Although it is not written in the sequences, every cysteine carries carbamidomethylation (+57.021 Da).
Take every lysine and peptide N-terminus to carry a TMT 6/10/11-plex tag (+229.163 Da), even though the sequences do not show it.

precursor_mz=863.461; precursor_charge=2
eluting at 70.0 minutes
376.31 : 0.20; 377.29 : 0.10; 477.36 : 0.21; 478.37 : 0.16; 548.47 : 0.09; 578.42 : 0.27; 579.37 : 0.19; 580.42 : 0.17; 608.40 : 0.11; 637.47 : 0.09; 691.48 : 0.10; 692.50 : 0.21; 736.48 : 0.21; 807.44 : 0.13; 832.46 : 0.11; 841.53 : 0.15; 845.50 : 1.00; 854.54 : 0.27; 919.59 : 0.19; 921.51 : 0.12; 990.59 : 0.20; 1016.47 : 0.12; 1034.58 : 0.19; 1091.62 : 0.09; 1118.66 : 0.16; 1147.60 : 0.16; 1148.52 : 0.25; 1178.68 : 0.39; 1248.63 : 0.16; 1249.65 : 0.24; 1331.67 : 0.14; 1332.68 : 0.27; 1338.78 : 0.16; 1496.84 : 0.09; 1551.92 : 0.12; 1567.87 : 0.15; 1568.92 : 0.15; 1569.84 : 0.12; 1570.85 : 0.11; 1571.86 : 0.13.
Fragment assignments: 845.50 (y8-17) | 1178.68 (b11) | 854.54 (p-18^2+) | 692.50 (y6) | 736.48 (b5) | 990.59 (y10) | 1034.58 (b9) | 919.59 (y9) | 1118.66 (y11) | 1338.78 (y13) | 807.44 (b6) | 1551.92 (b14) | 921.51 (b8) | 608.40 (b4) | 1091.62 (b10) | 548.47 (y4)
Best match: GTGYQAGGLGSPYLR - 99%
Modified residues: only the fixed ones
Calculated mass: 1724.9049 Da
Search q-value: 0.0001
Protein: Uncharacterized protein C15orf39 (C15orf39, Q6ZRI6)
Taxon: Homo sapiens
Precursor neutral mass: 1724.907 Da
Stretches of unproven order: G1-T2, G3-Y4, P12-L14

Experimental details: In terms of species, the sample is from Homo sapiens. Experimental condition: run type: fraction series; strain: Jurkat; material: cells; health: T-cell acute lymphoblastic leukemia cell line; time: 4 hours; tmt channels: vehicle (DMSO) x3, ALV1 1 µM, ALV2 1 µM; fraction: 11. Proteins were cut into peptides with trypsin. Run on Orbitrap Fusion Lumos, fragmented with CID. Fragments were measured at unit resolution, so match them within 0.5 m/z.